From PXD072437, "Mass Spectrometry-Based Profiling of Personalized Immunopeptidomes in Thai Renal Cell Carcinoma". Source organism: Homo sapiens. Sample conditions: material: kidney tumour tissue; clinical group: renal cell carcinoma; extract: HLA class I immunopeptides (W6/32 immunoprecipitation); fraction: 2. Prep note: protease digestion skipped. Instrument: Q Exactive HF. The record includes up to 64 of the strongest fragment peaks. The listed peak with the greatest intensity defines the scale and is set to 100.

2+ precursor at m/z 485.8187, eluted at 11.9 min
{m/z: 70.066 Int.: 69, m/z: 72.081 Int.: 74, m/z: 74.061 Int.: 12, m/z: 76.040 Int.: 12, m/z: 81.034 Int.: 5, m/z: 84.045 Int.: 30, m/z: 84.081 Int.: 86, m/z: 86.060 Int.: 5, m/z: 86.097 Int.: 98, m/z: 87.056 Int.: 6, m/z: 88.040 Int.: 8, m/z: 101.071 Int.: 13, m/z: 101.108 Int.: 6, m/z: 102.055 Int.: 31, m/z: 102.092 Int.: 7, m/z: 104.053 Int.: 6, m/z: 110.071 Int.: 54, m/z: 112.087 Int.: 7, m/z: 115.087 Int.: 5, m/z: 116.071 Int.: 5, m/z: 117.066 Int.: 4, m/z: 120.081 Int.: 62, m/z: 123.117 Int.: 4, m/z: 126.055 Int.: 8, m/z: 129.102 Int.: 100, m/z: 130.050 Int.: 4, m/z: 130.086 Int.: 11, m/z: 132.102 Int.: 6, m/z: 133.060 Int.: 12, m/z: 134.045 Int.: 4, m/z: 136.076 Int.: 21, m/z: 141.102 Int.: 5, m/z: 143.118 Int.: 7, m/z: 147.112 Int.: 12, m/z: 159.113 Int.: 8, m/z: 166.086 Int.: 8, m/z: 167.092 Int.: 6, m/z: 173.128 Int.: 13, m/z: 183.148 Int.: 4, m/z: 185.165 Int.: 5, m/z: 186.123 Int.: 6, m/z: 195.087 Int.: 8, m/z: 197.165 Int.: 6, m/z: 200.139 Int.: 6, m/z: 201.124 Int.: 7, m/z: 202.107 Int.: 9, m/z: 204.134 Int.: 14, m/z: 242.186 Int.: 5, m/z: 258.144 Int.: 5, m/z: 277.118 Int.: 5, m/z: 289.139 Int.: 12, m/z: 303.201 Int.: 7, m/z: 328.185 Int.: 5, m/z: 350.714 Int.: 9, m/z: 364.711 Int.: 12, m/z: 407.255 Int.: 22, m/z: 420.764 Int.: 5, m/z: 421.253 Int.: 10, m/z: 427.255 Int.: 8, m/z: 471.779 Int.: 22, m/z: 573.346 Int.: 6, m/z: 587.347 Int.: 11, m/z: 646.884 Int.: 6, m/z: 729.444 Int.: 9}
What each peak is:
m/z 147.112: y1 +K
m/z 204.134: y2 +G
m/z 303.201: y3 +V
m/z 729.444: y7
m/z 242.186: b2 +KI
m/z 129.102: y1-H2O
m/z 130.086: y1-NH3
m/z 186.123: y2-H2O
m/z 101.108: a1
m/z 328.185: internal IVD
m/z 427.255: internal IVDV
m/z 72.081: V immonium
m/z 84.081: K-NH3 immonium
m/z 86.097: L/I immonium
m/z 88.040: D immonium
Leading candidate: KIVDVIVGK (0.95)
PTMs: none | Mass error: +0.6 ppm | Explained intensity: 42% | Backbone bonds with an ion: 4 of 8 | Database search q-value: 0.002 | Taxon: Homo sapiens | Observed mass: 969.623 Da